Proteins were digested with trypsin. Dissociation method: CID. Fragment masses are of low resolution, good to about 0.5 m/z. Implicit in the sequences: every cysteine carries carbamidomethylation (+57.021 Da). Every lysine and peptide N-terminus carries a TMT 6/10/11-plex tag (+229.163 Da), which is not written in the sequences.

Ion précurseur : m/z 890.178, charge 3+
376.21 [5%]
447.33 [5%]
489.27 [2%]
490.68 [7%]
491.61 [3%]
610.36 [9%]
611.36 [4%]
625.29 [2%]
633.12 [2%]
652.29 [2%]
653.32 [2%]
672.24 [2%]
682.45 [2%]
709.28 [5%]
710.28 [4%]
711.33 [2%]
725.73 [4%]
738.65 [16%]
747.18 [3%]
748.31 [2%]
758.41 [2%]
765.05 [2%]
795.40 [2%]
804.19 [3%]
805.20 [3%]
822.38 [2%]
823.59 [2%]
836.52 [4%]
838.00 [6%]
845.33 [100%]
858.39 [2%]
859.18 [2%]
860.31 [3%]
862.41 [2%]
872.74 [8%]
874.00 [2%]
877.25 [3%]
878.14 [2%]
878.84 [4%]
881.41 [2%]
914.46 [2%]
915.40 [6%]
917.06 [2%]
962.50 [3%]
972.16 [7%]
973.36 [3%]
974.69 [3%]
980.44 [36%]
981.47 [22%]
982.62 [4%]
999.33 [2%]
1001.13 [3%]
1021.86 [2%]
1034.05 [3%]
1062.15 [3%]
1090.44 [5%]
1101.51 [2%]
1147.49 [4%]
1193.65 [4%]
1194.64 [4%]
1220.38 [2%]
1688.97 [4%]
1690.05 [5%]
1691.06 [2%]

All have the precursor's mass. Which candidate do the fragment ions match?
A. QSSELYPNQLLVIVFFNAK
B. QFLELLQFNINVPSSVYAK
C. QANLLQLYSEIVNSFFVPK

Best fit: B
Matched fragment ions of the b and y series: 3 for A, 13 for B and 2 for C.

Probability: 0.99
Annotation: 845.33 = b12^2+, 980.44 = y7, 981.47 = y7 isotope, 738.65 = b10^2+, 610.36 = y3, 490.68 = y7^2+, 376.21 = y1, 709.28 = y4, 447.33 = y2, 611.36 = y3 isotope, 1193.65 = y9, 1688.97 = b12, 962.50 = y7-H2O